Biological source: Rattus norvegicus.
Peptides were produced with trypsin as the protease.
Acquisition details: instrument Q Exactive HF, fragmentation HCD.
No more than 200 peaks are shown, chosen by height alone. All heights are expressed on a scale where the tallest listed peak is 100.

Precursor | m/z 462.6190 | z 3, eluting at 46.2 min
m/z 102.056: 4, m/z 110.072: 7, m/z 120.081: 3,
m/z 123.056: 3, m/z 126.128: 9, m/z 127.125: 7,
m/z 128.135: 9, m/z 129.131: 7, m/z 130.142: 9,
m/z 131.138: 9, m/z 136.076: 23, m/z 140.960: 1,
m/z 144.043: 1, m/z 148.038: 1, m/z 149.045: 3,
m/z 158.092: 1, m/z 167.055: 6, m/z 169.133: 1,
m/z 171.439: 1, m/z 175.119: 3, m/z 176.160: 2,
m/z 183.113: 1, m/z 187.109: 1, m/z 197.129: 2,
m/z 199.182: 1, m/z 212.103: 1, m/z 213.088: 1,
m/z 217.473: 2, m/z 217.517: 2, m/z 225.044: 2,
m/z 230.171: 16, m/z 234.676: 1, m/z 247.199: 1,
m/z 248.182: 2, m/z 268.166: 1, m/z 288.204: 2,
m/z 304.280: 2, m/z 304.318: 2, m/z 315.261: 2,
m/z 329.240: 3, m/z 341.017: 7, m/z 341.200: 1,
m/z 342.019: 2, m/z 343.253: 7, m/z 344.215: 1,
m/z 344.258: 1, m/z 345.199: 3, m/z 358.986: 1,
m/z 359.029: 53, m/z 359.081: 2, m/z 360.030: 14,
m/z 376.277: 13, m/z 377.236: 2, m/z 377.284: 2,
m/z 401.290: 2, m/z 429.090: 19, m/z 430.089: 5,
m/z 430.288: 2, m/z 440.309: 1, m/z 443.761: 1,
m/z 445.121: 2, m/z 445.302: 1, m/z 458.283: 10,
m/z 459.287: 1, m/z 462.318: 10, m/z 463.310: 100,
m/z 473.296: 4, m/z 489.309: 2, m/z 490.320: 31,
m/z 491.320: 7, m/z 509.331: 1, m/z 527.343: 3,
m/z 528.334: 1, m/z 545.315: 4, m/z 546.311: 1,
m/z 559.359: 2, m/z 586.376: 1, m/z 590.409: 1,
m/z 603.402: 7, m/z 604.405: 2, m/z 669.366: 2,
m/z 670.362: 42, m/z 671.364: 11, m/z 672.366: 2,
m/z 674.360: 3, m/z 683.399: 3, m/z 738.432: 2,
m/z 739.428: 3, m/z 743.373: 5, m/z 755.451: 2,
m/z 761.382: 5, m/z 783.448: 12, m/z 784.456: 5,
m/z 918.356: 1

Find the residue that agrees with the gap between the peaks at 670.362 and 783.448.
Taking the difference yields 113.086, in agreement with leucine or isoleucine (L/I), residue mass 113.084.

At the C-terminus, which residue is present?
K, that is, lysine.

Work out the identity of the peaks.
376.277: y1 +K[+229.1629], 490.320: y2 +N, 603.402: y3 +L, 345.199: b1 +[+229.1629]-D, 458.283: b2 +L, 670.362: b4 +PD, 783.448: b5 +I, 473.296: y2-17, 586.376: y3-17, 430.288: a2, 527.343: a3, 755.451: a5, 230.171: cleaved tag, 126.128: reporter ion, 127.125: reporter ion, 128.135: reporter ion, 129.131: reporter ion, 130.142: reporter ion, 131.138: reporter ion, 377.284: y1 isotope, 459.287: b2 isotope, 491.320: y2 isotope, 604.405: y3 isotope, 671.364: b4 isotope, 672.366: b4 2nd isotope, 784.456: b5 isotope

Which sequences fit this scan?
[+229.1629]-DLPDILNK[+229.1629]
Confidence: almost certain